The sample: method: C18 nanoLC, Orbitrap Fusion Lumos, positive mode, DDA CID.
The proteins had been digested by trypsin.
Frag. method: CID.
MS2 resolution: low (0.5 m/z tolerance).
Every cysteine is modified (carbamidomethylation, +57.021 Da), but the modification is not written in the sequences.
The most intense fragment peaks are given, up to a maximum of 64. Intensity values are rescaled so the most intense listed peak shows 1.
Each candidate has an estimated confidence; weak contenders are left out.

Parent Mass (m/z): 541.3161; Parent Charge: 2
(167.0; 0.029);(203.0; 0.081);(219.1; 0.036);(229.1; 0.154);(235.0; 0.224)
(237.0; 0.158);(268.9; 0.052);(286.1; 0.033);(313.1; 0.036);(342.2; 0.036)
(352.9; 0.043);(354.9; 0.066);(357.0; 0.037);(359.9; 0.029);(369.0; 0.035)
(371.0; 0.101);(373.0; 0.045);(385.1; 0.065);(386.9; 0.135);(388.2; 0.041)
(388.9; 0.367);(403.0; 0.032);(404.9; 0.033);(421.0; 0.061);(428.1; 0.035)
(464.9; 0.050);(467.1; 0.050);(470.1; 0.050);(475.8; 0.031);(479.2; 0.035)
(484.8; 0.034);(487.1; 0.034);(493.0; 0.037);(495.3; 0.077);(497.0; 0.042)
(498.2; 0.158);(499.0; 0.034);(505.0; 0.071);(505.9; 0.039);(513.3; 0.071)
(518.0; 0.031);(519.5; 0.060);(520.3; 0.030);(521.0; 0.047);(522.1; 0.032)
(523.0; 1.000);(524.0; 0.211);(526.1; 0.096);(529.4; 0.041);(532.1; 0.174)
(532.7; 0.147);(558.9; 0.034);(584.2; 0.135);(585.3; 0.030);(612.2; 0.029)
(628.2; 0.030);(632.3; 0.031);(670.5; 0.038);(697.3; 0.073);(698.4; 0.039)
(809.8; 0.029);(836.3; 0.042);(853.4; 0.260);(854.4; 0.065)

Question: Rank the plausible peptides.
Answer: DVAVLNQLPL (near certain, 99%)

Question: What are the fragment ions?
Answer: 229.1 y2 | 286.1 b3 | 342.2 y3 | 385.1 b4 | 498.2 b5 | 499.0 b5 isotope | 532.1 precursor-H2O^2 | 584.2 y5 | 585.3 y5 isotope | 612.2 b6 | 697.3 y6 | 698.4 y6 isotope | 836.3 b8-NH3 | 853.4 b8 | 854.4 b8 isotope

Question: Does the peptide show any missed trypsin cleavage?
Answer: Zero missed sites.

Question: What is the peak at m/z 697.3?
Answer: It is y6 at m/z 697.3: the last 6 residues (LNQLPL), charge 1+.